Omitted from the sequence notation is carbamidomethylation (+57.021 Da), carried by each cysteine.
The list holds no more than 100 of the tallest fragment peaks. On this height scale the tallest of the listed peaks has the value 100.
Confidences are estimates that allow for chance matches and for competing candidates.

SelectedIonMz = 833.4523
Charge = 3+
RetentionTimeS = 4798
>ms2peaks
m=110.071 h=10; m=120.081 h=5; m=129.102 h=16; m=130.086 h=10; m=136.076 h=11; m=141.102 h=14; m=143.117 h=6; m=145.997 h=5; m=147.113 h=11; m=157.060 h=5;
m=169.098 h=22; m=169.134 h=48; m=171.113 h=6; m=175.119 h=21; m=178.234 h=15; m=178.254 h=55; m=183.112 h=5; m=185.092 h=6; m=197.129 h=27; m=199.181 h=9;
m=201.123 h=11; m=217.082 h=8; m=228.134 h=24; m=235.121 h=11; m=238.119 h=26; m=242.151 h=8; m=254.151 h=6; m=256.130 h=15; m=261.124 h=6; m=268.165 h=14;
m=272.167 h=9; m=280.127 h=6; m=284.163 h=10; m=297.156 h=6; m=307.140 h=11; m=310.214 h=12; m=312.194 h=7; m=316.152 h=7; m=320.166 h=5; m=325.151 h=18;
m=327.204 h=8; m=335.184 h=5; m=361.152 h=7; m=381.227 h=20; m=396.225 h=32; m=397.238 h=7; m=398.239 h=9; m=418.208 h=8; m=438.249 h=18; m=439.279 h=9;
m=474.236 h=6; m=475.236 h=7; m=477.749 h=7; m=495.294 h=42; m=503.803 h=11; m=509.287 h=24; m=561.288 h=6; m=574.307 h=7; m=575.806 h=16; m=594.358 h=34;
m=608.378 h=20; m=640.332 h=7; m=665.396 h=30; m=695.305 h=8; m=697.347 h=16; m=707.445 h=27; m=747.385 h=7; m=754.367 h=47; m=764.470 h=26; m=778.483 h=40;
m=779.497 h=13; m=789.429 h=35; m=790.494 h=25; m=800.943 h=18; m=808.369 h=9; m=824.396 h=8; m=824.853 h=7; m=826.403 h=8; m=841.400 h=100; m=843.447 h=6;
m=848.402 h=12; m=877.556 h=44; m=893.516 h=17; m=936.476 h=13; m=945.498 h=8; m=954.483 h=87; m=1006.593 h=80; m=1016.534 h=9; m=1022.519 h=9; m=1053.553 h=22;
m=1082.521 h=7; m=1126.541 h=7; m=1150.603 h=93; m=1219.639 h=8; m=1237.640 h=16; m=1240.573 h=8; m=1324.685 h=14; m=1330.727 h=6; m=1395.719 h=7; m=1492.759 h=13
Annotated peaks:
110.071,immonium H
129.102,y1-H2O
130.086,y1-NH3
141.102,int PA-CO
143.117,int GL-CO
147.113,y1
169.098,int PA
169.134,int PV-CO
171.113,int GL
183.112,int LS-H2O
185.092,int SP
197.129,int PV
201.123,int LS
228.134,int QV
235.121,int PH
238.119,int PAS-H2O
242.151,int LQ
256.130,int PAS
268.165,b3
284.163,int SPV
310.214,int PVL
327.204,int QVV
381.227,y3
396.225,int PGLQ
398.239,int GLQV
438.249,y4
477.749,y10²⁺
495.294,int PGLQV
509.287,y5
575.806,y12²⁺
594.358,int PGLQVV
608.378,b6
640.332,y6
697.347,y7
707.445,b7
754.367,y8
778.483,b8
841.400,y9
877.556,b9
936.476,y10-H2O
954.483,y10
1006.593,b10
1053.553,y11
1150.603,y12
1219.639,y13-H2O
1237.640,y13
1324.685,y14
1330.727,b14-H2O
1395.719,y15
1492.759,y16
Proposed sequence: IPGLQVVAVEPASSPVLSGGMAGPHK, probability 0.98
Mods: none
Mass error: -0.5 ppm
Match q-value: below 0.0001
Neutral mass: 2497.335 Da

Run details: organism=Moorella thermoacetica ATCC 39073. Recorded for this sample: strain: ATCC 39073. Protease: trypsin. Fragmentation: HCD; instrument: Orbitrap Fusion Lumos.